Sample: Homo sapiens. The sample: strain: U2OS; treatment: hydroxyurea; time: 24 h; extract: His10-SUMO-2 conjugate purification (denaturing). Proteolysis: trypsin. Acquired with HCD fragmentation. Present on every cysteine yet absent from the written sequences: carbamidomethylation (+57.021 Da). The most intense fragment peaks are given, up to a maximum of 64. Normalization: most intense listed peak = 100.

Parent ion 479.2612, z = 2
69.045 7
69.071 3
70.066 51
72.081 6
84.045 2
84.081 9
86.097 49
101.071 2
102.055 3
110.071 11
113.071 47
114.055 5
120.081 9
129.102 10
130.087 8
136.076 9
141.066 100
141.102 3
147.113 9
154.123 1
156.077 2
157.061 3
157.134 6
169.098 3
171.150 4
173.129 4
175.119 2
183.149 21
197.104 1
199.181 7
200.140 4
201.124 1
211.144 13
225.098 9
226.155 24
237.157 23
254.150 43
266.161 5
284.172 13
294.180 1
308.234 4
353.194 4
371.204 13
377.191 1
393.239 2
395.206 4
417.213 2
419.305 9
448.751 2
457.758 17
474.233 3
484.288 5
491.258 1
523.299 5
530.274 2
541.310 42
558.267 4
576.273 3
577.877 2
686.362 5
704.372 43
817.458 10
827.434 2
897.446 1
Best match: (carb)-PLYGISHK [secure, 99%]
Calculated monoisotopic mass: 956.5080 Da
Precursor error: -0.1 ppm
Protein match: BEN domain-containing protein 3 (BEND3, Q5T5X7)
Position in protein: 130-137
Species: Homo sapiens
Residues whose order the peaks leave open: none
Fragment ions:
141.066	b1
70.066	imm P
86.097	imm L/I
113.071	a1
704.372	y6
254.150	b2
541.310	y5
226.155	a2
371.204	y3
284.172	y2
110.071	imm H
817.458	y7
129.102	y1-H2O
225.098	internal SH
136.076	imm Y
147.113	y1
84.081	imm K-NH3
130.087	y1-NH3
686.362	y6-H2O
266.161	y2-H2O
484.288	y4
523.299	y5-H2O
395.206	internal GISH
353.194	y3-H2O
173.129	internal IS-CO
474.233	b4
417.213	b3
197.104	internal SH-CO
201.124	internal IS